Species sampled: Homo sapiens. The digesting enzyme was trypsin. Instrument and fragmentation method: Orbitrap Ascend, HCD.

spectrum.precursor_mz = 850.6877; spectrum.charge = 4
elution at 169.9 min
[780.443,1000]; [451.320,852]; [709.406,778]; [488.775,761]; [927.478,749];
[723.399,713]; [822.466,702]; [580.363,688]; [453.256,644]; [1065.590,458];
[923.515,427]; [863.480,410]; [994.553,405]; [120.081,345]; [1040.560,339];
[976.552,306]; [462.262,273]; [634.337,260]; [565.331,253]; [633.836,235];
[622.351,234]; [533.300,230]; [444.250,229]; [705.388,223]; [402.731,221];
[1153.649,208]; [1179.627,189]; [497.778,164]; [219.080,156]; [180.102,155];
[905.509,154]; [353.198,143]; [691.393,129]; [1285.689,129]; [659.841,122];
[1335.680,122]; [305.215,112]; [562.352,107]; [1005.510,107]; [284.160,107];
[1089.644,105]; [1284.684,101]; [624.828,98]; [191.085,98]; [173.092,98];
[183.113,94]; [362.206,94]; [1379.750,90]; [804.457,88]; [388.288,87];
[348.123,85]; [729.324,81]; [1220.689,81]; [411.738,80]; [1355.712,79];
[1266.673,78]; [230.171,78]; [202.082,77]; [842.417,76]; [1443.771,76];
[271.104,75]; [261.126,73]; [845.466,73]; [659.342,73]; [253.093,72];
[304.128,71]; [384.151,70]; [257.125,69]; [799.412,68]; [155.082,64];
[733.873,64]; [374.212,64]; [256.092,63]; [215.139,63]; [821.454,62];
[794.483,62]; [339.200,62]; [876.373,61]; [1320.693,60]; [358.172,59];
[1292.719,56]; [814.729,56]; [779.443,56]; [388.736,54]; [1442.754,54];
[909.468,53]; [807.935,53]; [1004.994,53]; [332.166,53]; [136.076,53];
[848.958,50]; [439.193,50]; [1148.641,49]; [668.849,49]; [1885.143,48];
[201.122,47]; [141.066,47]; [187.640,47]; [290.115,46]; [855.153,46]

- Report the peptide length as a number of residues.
  A total of 27 residues.

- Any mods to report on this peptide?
  Yes (a TMTpro tag on the N-terminus, oxidation on M23 and a TMTpro tag on K27).

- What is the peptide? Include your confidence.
  [TMTpro]-PYGTVTAANSSFLTDGASAMLIM[Oxidation]AEEK[TMTpro]
Conf.: near certain, 99%

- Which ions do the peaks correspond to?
  120.08: imm F | 136.08: imm Y | 155.08: int TA-H2O | 173.09: int TA | 183.11: int TV-H2O | 191.09: int M[Oxidation]A-CO | 201.12: int TV | 202.08: int NS | 215.14: int LT | 219.08: int M[Oxidation]A | 257.13: int AAN | 261.13: int IM[Oxidation] | 290.12: int SAM | 305.22: intact tag | 332.17: int IM[Oxidation]A | 348.12: int M[Oxidation]AE | 358.17: int TAAN | 362.21: int FLT | 374.21: int LIM[Oxidation] | 451.32: y1 | 562.35: y2-H2O | 565.33: b2 | 580.36: y2 | 622.35: b3 | 633.84: y8-H2O(2+) | 634.34: y8-NH3(2+) | 691.39: y3-H2O | 705.39: b4-H2O | 709.41: y3 | 723.40: b4 | 780.44: y4 | 804.46: b5-H2O | 822.47: b5 | 863.48: y5-CH4SO | 905.51: b6-H2O | 909.47: y5-H2O | 923.52: b6 | 927.48: y5 | 994.55: b7 | 1040.56: y6 | 1065.59: b8 | 1089.64: y7-CH4SO | 1153.65: y7 | 1179.63: b9 | 1220.69: y8-CH4SO | 1266.67: b10 | 1284.68: y8 | 1285.69: y8 isotope | 1335.68: b11-H2O | 1355.71: y9 | 1442.75: y10

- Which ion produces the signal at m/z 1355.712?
  m/z 1355.712, ion y9, the last 9 residues (AMLIMAEEK), charge 1+.

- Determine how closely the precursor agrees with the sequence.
  The m/z should be 850.6881 in theory, so the error is -0.5 ppm.

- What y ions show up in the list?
  y1, y2, y3, y4, y5, y6, y7, y8, y9 and y10.

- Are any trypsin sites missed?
  Count: 0.